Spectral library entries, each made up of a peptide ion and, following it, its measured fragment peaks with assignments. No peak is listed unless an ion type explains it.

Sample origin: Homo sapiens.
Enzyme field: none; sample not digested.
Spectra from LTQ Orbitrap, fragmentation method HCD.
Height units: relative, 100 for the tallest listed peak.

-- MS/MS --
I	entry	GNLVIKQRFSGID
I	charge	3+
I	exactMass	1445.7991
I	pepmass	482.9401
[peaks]
134.044 | 100% [y1]
285.154 | 63% [b3]
172.071 | 54% [b2]
600.844 | 40% [b11^2+]
384.222 | 22% [b4]
120.080 | 20% [imm. F]
116.034 | 16% [y1-H2O]
592.333 | 14% [b11-NH3^2+]
367.196 | 14% [b4-NH3]
155.044 | 14% [b2-NH3]
950.503 | 13% [y8]
257.160 | 12% [a3]
1200.679 | 11% [b11]
581.831 | 9% [y10^2+]
532.296 | 8% [y9^2+]
638.872 | 8% [y11^2+ iso1]
591.838 | 8% [b11-H2O^2+]
475.755 | 8% [y8^2+]
822.404 | 7% [y7]
356.228 | 7% [a4]
1063.586 | 7% [y9]
638.371 | 6% [y11^2+]
Confidence: 99%

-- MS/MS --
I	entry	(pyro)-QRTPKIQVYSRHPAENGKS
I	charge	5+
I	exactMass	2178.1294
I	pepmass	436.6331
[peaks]
493.270 | 100% [b12^3+]
670.873 | 75% [b11^2+]
110.071 | 74% [imm. H]
447.584 | 39% [b11^3+]
594.334 | 38% [b5]
136.075 | 37% [imm. Y]
369.187 | 25% [b3]
345.207 | 24% [b6-H2O^2+]
549.302 | 21% [b9^2+]
354.212 | 20% [b6^2+]
351.673 | 19% [y7^2+]
605.287 | 17% [y6]
592.311 | 15% [b15^3+]
739.403 | 15% [b12^2+]
268.139 | 14% [b2]
534.249 | 14% [y5]
467.775 | 12% [b8^2+]
707.418 | 12% [b6]
540.305 | 11% [b9-H2O^2+]
297.670 | 11% [b5^2+]
Confidence: 99%